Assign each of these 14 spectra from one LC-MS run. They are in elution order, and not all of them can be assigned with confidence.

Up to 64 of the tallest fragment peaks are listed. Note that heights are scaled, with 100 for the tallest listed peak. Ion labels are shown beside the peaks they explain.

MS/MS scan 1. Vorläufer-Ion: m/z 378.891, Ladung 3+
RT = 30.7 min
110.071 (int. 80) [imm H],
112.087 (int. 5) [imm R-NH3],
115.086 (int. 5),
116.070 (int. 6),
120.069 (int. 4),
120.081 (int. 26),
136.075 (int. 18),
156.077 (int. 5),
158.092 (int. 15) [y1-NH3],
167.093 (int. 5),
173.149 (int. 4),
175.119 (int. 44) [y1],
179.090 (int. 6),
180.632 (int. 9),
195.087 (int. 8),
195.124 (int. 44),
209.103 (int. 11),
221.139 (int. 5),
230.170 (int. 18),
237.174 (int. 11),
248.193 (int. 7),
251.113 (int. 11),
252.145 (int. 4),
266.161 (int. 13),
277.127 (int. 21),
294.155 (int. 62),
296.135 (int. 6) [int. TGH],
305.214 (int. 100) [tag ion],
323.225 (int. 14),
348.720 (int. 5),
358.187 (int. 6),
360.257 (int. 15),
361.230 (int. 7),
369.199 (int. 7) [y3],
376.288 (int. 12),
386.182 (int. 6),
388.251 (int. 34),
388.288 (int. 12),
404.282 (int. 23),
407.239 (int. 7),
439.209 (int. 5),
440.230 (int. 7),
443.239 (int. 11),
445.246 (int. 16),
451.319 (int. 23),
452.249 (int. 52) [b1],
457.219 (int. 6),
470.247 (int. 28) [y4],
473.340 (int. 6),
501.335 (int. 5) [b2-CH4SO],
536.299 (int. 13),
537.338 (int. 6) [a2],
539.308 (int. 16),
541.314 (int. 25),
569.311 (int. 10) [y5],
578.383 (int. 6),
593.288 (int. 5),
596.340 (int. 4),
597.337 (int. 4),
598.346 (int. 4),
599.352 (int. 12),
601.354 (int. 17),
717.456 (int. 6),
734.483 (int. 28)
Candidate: [TMTpro]-M[Oxidation]IVTGHR picked at isotope +1, high

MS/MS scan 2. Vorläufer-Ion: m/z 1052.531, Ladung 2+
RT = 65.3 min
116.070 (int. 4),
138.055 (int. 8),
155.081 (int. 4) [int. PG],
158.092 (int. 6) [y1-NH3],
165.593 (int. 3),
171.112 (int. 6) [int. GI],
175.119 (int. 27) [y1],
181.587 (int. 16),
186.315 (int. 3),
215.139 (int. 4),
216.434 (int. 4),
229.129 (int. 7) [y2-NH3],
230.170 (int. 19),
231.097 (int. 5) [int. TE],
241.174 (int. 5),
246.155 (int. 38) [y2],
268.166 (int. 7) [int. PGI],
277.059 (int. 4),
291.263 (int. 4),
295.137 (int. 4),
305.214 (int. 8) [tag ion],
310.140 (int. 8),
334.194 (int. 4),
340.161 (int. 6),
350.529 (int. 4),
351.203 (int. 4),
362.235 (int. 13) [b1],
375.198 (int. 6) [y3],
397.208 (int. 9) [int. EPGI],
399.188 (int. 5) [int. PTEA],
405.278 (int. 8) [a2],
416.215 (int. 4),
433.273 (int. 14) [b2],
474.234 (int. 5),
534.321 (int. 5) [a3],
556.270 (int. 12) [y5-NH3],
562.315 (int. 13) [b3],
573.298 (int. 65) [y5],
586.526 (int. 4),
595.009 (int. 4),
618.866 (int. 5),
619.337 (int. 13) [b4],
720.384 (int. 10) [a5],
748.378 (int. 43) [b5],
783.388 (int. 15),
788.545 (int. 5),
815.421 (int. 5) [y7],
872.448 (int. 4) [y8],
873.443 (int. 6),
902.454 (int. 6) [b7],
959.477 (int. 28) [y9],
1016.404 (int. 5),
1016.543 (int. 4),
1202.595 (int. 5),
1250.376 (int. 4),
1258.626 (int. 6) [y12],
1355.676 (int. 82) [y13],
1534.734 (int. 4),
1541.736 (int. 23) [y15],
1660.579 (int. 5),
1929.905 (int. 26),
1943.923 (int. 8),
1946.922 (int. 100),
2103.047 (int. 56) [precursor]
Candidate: [TMTpro]-GAEGEPGIESGLEPTEAR picked at isotope +1, very high

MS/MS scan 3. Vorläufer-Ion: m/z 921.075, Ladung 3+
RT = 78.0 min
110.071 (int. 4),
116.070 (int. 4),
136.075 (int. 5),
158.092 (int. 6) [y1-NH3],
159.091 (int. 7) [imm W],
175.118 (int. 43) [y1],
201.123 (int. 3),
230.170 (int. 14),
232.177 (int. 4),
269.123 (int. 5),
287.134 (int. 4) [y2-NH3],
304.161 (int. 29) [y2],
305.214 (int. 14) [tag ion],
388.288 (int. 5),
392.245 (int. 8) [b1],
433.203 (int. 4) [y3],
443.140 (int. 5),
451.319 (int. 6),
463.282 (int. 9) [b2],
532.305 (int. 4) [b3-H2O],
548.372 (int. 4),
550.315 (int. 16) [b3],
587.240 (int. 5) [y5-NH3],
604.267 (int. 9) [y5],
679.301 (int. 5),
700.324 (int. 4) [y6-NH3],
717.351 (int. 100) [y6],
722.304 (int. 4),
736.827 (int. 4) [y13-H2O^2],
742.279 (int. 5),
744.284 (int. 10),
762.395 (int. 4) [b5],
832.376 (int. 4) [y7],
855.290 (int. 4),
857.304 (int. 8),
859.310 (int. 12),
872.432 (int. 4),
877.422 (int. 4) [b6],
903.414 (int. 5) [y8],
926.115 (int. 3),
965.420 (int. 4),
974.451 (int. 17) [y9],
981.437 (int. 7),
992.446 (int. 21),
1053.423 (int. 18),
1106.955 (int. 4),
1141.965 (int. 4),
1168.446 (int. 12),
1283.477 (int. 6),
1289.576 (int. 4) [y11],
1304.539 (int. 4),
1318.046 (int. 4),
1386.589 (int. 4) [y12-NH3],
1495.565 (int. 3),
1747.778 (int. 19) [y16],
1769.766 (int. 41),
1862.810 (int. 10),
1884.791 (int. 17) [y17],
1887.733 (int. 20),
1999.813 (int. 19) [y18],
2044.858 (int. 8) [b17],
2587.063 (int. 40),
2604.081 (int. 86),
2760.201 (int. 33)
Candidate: [TMTpro]-SASPDDDLGSSNWEAADLGNEER plus a sodium ion in place of a proton (+21.982 Da), site not determined, high

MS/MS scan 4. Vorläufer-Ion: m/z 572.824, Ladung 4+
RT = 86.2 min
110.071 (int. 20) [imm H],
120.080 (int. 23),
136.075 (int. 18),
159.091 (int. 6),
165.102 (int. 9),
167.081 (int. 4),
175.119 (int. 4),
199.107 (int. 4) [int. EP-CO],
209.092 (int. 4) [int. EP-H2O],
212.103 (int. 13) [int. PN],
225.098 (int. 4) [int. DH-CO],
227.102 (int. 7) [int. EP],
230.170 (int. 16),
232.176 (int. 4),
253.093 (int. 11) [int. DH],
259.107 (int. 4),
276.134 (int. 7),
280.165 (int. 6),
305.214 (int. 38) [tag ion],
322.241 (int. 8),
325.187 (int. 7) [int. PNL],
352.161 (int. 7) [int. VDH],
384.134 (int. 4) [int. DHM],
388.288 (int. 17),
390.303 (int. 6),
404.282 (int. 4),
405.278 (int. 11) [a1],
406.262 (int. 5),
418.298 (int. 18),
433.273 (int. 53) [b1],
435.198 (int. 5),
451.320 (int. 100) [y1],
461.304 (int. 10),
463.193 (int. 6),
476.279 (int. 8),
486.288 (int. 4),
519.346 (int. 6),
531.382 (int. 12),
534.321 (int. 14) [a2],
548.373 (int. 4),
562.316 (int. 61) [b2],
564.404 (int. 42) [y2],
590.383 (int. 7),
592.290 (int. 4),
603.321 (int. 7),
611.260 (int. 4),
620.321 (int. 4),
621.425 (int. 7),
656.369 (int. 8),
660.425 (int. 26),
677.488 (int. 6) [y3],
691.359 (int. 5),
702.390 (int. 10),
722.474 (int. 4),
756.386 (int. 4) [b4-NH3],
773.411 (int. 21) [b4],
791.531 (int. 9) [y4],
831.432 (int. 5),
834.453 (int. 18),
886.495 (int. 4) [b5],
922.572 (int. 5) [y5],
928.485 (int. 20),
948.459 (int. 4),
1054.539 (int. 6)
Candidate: [TMTpro]-QEPNLQVDHMNLLK[TMTpro] picked at isotope +1, very high

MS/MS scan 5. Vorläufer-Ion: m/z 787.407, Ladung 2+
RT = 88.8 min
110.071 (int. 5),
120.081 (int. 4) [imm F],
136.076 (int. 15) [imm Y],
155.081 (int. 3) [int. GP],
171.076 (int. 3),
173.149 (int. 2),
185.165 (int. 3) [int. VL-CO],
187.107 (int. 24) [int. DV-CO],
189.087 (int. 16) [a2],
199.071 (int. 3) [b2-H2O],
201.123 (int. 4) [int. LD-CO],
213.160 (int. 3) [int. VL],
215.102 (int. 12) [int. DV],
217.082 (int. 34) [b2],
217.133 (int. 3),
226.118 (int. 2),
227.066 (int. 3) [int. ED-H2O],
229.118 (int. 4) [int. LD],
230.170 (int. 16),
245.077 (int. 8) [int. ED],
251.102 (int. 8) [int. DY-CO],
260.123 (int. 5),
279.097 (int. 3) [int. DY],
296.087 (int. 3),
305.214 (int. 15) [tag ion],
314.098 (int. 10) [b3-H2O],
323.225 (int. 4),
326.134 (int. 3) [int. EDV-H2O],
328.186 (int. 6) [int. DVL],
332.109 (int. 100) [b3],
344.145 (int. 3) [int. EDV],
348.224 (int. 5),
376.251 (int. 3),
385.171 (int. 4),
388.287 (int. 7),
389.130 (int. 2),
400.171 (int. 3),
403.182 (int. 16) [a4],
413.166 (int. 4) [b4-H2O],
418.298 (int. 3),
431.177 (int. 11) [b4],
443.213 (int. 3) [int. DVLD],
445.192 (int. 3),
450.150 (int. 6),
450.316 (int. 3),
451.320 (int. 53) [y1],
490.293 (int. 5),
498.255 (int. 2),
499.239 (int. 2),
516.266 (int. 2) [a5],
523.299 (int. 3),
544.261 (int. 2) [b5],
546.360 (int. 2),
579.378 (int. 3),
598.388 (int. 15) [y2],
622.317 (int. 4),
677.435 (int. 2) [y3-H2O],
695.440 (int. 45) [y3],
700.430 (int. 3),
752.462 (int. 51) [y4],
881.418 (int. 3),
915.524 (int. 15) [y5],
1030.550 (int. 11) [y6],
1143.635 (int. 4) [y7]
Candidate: SEDVLDYGPFK[TMTpro], very high

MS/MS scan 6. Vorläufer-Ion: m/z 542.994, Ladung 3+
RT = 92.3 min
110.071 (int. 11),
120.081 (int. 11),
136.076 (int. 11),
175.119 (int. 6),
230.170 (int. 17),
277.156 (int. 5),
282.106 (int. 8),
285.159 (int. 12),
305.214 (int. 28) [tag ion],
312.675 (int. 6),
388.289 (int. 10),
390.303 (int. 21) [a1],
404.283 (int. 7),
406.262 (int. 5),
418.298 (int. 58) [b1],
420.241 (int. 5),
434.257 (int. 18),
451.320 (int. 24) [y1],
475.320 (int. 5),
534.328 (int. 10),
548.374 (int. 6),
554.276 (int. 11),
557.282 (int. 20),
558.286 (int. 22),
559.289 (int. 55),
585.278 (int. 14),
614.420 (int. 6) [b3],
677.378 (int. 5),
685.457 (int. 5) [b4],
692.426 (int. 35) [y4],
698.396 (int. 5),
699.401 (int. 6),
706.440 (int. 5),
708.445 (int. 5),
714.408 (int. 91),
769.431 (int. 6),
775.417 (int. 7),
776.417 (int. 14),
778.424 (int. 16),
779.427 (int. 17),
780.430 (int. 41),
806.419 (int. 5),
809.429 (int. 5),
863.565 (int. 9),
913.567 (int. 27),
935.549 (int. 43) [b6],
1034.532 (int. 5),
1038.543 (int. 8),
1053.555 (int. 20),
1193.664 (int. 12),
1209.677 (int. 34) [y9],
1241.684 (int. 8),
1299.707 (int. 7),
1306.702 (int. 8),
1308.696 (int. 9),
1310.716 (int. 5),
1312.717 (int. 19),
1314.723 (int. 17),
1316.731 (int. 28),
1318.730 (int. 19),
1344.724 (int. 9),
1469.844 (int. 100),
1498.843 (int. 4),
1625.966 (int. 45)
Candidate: [TMTpro]-LPVALDPGSK[TMTpro] with a sodium ion in place of a proton (+21.982 Da) (unlocalised), high

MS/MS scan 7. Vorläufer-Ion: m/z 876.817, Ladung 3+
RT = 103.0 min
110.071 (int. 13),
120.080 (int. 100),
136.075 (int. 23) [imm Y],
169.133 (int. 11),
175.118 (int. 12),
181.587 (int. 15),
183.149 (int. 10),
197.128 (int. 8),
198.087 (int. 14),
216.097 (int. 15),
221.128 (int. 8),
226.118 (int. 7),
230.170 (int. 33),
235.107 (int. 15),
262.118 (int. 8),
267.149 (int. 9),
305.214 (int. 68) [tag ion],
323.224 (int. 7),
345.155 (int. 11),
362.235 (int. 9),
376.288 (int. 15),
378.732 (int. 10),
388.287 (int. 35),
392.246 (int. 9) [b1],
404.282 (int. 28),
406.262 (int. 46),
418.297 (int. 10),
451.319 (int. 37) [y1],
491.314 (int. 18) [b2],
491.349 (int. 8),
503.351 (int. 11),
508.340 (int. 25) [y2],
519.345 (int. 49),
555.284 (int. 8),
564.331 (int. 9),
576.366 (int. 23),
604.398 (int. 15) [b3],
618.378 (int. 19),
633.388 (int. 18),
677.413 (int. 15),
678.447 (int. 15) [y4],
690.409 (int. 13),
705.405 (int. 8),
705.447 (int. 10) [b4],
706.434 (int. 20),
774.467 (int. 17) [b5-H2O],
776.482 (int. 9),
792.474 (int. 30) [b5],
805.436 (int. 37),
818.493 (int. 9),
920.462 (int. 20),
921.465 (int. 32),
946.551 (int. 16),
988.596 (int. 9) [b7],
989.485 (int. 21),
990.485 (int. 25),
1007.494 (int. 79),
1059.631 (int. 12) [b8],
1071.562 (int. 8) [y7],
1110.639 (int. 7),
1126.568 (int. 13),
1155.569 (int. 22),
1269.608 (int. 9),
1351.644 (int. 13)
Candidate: [TMTpro]-SVLTSPVAN[Deamidated]GVNLDYDGLGK[TMTpro], moderate / [TMTpro]-SVLTSPVANGVN[Deamidated]LDYDGLGK[TMTpro], very low

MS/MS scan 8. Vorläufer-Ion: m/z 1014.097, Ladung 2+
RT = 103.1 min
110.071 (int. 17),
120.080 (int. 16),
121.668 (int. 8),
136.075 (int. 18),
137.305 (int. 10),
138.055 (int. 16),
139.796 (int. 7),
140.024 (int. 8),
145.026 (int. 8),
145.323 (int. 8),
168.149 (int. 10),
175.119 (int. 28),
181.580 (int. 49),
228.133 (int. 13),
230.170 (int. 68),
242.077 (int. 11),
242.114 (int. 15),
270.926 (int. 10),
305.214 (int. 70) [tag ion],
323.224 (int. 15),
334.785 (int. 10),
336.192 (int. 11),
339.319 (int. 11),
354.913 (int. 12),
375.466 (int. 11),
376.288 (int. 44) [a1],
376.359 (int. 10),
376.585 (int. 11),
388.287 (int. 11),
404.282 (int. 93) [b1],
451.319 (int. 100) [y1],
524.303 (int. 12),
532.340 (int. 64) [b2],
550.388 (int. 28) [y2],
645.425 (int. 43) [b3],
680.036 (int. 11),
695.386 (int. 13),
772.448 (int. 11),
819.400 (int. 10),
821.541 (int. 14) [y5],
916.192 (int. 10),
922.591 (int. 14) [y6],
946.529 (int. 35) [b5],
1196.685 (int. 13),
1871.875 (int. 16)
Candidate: [TMTpro]-VQLWDSATGTLVK[TMTpro] picked at isotope +1, very high

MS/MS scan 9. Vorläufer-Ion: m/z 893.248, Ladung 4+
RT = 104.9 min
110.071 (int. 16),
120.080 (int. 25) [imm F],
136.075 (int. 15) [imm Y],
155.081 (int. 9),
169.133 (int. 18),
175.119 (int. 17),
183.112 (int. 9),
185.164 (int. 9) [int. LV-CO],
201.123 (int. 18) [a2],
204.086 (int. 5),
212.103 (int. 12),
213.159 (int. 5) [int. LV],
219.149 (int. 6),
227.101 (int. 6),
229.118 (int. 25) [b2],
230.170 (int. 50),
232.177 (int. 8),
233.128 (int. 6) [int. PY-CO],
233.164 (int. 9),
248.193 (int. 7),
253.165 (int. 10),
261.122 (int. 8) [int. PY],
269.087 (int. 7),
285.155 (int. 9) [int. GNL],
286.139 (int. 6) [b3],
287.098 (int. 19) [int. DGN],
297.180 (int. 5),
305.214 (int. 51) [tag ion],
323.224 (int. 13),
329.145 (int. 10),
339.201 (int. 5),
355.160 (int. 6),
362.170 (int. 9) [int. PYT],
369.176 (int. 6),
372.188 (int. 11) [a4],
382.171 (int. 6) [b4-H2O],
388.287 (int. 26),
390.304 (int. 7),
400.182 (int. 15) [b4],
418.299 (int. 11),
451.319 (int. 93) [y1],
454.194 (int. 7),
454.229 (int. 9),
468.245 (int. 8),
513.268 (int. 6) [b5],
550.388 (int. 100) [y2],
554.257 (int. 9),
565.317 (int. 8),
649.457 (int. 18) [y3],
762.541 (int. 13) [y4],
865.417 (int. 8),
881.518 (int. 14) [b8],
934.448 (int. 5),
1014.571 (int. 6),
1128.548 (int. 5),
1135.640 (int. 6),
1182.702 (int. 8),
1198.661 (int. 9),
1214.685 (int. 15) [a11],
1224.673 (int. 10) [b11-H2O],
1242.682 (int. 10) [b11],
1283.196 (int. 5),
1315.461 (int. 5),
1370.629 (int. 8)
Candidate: IDGNLVIRPYTPVSSDDDK[TMTpro]GFVDLVVK[TMTpro], high

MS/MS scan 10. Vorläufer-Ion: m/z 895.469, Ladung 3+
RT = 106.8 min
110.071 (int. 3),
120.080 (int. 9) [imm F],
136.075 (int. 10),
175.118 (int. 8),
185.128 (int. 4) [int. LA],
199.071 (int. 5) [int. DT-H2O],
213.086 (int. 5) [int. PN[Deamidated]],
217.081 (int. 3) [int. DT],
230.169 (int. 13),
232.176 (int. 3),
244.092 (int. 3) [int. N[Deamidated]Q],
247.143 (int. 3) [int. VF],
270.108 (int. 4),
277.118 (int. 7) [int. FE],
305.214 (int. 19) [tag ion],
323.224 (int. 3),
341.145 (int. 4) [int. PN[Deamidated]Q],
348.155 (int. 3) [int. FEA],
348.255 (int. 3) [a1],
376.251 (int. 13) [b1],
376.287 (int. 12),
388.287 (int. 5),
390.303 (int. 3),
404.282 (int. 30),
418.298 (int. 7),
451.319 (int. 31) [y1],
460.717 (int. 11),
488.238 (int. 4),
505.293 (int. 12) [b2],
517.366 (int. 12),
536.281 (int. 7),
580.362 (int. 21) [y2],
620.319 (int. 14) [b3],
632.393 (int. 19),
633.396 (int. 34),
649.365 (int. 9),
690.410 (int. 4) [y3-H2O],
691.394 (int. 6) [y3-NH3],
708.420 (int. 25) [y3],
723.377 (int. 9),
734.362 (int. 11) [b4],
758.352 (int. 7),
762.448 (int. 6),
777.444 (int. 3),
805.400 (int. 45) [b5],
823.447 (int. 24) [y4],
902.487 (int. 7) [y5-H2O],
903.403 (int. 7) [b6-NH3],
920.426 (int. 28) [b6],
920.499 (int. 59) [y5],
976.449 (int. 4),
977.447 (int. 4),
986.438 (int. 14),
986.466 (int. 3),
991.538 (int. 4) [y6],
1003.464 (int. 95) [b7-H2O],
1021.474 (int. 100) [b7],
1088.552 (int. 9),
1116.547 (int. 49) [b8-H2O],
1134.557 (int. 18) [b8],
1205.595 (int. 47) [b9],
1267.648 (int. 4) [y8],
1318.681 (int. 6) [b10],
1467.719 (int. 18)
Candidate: [TMTpro]-AEDNADTLALVFEAPN[Deamidated]QEK[TMTpro], very high

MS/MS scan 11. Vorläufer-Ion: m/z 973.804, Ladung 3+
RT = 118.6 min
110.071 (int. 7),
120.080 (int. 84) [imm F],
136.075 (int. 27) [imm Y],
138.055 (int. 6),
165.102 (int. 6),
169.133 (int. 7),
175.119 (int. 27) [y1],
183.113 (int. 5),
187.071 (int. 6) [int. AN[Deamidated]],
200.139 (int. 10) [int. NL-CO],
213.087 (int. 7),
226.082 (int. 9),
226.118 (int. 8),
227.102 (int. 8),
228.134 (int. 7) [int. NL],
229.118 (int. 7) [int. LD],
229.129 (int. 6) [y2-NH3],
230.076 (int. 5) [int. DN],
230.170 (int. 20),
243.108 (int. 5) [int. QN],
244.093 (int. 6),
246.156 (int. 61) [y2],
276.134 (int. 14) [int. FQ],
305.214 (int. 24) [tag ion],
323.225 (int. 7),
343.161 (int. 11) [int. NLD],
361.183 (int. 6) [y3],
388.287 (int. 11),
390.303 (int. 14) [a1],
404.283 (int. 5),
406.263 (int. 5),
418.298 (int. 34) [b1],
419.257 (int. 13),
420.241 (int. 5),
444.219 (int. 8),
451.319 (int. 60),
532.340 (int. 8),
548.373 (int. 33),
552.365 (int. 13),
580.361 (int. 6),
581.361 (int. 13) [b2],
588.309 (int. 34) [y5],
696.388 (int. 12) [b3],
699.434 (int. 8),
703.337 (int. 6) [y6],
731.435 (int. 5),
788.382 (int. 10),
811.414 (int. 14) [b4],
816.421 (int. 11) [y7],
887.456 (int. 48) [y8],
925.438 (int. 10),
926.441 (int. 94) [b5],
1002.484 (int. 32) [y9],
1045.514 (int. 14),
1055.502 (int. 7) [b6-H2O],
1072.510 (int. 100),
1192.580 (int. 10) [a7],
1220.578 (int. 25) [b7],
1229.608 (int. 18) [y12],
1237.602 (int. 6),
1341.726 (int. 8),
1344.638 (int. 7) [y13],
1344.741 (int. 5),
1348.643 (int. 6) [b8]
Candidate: [TMTpro]-IYDDDFFQNLDGVAN[Deamidated]ALDNIDAR, very high

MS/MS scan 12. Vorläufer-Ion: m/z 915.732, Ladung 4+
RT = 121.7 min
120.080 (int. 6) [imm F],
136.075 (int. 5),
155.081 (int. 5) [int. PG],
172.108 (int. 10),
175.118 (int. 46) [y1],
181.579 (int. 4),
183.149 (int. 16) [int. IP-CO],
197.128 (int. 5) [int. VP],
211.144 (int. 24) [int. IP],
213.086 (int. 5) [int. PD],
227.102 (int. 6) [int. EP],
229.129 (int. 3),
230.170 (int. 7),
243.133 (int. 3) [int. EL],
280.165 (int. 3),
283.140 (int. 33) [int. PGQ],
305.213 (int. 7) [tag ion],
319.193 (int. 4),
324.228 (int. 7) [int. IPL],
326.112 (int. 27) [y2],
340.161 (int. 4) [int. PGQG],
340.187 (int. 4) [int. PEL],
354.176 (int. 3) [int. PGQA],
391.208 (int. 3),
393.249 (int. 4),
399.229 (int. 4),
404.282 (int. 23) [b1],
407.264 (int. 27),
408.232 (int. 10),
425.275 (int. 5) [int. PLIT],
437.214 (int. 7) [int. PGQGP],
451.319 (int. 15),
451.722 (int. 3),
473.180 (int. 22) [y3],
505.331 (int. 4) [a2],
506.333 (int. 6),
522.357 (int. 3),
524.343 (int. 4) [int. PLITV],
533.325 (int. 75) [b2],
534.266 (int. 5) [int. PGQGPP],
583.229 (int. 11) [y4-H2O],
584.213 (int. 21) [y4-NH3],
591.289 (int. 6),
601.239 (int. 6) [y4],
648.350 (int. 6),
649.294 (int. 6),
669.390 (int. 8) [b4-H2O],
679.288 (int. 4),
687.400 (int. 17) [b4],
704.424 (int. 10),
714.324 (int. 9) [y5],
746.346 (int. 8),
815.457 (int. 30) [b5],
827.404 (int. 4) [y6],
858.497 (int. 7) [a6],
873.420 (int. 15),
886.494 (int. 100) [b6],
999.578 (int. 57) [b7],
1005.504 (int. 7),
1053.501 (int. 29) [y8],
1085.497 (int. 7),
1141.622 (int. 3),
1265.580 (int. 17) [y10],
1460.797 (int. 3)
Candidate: [TMTpro]-VEPGQAIPLITVPGQGPPPGGQPDPELLQFC[Trioxidation]R, low

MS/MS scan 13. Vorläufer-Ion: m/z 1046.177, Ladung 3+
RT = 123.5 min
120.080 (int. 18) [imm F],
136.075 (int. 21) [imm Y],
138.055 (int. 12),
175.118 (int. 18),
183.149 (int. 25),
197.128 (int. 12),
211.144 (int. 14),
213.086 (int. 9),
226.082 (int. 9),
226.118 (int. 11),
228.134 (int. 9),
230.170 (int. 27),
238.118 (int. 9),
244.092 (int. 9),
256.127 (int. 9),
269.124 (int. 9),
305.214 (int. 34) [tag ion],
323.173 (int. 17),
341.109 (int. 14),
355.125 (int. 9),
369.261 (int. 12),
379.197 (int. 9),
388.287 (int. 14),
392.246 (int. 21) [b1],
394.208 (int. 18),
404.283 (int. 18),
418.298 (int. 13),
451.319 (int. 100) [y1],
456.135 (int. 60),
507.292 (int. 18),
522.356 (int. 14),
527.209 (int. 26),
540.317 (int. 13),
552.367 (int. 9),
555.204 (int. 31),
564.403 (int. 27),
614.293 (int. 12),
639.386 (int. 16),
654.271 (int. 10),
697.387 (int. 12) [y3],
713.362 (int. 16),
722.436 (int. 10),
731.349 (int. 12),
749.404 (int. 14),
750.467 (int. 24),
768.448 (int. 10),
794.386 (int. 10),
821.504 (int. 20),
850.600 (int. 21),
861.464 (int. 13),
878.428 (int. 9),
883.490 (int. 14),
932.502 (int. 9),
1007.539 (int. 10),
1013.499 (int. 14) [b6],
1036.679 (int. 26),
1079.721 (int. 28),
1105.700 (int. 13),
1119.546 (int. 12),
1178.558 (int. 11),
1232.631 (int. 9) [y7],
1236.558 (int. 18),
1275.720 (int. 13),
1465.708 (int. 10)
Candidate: [TMTpro]-SWSYGQFEDGILDTC[Carbamidomethyl]LYVMDK[TMTpro] picked at isotope +1, low / [TMTpro]-SWSYGQ[Deamidated]FEDGILDTC[Carbamidomethyl]LYVMDK[TMTpro], very low

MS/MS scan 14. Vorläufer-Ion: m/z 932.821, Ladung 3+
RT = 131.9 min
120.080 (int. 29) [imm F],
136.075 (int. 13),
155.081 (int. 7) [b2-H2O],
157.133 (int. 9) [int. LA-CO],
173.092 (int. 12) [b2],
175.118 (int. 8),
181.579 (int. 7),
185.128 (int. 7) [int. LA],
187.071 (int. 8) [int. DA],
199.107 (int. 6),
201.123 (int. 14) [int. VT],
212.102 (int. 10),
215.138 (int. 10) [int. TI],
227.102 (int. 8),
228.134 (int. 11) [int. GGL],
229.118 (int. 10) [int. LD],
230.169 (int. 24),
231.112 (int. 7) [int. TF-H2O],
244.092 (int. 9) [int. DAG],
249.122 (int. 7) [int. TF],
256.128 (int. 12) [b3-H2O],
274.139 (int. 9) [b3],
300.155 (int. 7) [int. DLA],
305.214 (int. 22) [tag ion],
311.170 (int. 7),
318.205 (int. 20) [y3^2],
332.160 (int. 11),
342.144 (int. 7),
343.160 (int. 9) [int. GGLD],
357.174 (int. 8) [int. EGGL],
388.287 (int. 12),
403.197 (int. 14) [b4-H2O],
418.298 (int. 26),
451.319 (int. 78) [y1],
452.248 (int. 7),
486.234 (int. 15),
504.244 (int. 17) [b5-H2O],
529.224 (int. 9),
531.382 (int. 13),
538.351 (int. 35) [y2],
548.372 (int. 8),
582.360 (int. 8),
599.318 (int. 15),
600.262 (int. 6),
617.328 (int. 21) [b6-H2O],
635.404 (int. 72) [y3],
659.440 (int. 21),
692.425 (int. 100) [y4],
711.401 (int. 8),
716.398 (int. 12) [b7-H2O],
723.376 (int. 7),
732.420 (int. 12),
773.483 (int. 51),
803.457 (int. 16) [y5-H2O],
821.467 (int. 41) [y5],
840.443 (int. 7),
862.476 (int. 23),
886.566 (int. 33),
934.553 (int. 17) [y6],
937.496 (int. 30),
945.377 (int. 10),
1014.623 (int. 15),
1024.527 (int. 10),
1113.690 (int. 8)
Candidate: TATFTIVTEDAGEGGLDLAIEGPSK[TMTpro], high

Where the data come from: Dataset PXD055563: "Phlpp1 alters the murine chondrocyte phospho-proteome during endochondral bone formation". The sample was obtained from Mus musculus. Conditions of this sample: material: chondrocytes; extract: total protein (unenriched); fraction: 04. The peptides result from digestion with trypsin. The instrument in this experiment was Orbitrap Fusion Lumos.